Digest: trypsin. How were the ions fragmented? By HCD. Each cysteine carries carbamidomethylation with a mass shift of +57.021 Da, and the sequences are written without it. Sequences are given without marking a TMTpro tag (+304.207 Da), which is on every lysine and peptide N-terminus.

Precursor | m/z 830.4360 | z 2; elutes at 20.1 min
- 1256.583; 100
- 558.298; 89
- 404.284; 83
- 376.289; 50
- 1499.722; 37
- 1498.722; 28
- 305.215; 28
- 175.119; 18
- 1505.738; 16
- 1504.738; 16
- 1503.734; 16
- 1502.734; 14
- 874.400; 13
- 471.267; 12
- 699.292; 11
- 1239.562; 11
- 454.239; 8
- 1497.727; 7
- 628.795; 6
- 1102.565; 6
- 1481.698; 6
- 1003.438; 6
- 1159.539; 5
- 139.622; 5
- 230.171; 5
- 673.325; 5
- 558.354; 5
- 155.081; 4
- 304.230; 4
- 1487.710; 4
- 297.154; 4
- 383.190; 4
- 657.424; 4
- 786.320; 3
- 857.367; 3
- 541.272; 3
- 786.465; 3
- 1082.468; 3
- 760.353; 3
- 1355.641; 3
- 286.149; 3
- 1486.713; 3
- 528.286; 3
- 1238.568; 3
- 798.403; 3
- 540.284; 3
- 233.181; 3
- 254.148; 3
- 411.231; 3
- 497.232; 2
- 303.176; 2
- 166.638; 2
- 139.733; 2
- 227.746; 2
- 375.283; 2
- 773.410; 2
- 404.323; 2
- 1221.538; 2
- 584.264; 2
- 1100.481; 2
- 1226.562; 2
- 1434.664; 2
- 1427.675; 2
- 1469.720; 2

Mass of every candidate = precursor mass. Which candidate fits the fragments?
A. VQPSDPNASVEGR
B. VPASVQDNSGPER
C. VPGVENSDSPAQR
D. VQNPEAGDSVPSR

Which one? C, VPGVENSDSPAQR. Matched b and y fragment ions: 4 for A, 5 for B, 16 for C and 4 for D.

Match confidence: 99%
Peak identities: 175.12 y1; 303.18 y2; 471.27 y4; 558.30 y5; 673.33 y6; 760.35 y7; 874.40 y8; 1003.44 y9; 1159.54 y11; 1256.58 y12; 628.80 y12^2; 404.28 b1; 558.35 b3; 657.42 b4; 786.47 b5; 1102.57 b8; 286.15 y2-NH3; 454.24 y4-NH3; 540.28 y5-H2O; 541.27 y5-NH3; 857.37 y8-NH3; 1238.57 y12-H2O; 1239.56 y12-NH3; 376.29 a1; 155.08 internal-PG; 254.15 internal-PGV; 297.15 internal-PAQ; 383.19 internal-PGVE; 497.23 internal-PGVEN; 584.26 internal-PGVENS; 305.22 tag ion